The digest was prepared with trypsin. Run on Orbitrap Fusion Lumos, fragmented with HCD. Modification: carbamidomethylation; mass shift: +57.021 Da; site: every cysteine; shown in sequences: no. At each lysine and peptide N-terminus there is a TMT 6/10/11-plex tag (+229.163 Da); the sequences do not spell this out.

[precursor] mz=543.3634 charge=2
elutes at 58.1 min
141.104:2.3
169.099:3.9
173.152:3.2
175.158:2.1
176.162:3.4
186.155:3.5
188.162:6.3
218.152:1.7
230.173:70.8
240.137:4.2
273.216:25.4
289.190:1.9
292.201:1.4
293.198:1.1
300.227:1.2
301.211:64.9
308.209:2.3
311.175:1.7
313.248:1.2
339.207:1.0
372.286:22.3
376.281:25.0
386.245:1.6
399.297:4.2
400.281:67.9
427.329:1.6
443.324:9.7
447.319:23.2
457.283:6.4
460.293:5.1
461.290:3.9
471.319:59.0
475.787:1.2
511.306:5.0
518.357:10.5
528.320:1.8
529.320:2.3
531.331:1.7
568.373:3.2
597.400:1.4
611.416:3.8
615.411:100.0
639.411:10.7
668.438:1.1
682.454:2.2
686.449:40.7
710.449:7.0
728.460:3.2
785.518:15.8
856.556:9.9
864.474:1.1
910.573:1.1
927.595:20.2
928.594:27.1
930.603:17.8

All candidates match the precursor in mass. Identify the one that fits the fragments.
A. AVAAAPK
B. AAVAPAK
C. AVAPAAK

Answer: C

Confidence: confident
Fragment ions:
m/z 376.281: y1
m/z 447.319: y2
m/z 518.357: y3
m/z 615.411: y4
m/z 308.209: y4(2+)
m/z 686.449: y5
m/z 785.518: y6
m/z 301.211: b1
m/z 400.281: b2
m/z 471.319: b3
m/z 568.373: b4
m/z 639.411: b5
m/z 710.449: b6
m/z 597.400: y4-18
m/z 273.216: a1
m/z 372.286: a2
m/z 443.324: a3
m/z 611.416: a5
m/z 682.454: a6
m/z 141.104: internal AP-28
m/z 169.099: internal AP
m/z 240.137: internal APA
m/z 311.175: internal APAA
m/z 339.207: internal VAPA
m/z 230.173: whole tag